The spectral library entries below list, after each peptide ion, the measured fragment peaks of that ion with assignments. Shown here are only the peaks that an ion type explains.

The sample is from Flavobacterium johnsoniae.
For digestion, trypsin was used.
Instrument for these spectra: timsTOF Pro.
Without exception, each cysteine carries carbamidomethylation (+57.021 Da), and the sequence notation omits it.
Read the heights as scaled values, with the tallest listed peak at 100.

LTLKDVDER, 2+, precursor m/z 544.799
287.13 7 y2-17
304.16 49 y2
310.21 4 b3-18
381.19 8 y6^2
518.26 24 y4
633.28 62 y5
761.38 42 y6
785.45 12 b7
874.47 77 y7
896.46 4 b8-18
975.50 61 y8
1088.59 100 prec
Estimated probability: 0.99

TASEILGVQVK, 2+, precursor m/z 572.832
217.08 8 internal SE
356.23 8 y3-18
371.15 13 b4-18
374.24 15 y3
473.31 8 y4
484.24 10 b5-18
502.25 19 b5
513.30 6 y5-17
530.33 62 y5
643.41 100 y6
654.35 5 b7-18
753.41 7 b8-18
756.50 64 y7
867.53 5 y8-18
885.54 25 y8
954.56 11 y9-18
972.57 77 y9
1144.66 14 prec
Estimated probability: 0.99

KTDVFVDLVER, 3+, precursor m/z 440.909
345.17 6 b3
362.17 7 internal DVF
403.23 63 y3
426.24 10 b4-18
444.24 16 b4
516.31 31 y4
591.32 25 b5
631.34 100 y5
805.42 15 b7
Estimated probability: 0.99

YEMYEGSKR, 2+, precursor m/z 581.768
265.12 20 a2
293.11 24 b2
447.26 29 y4
500.23 15 y8^2
572.77 6 prec-18^2
576.31 27 y5
716.26 7 b5
739.37 68 y6
870.40 55 y7
981.44 12 y8-18
999.46 12 y8
1162.53 100 prec
Estimated probability: 0.99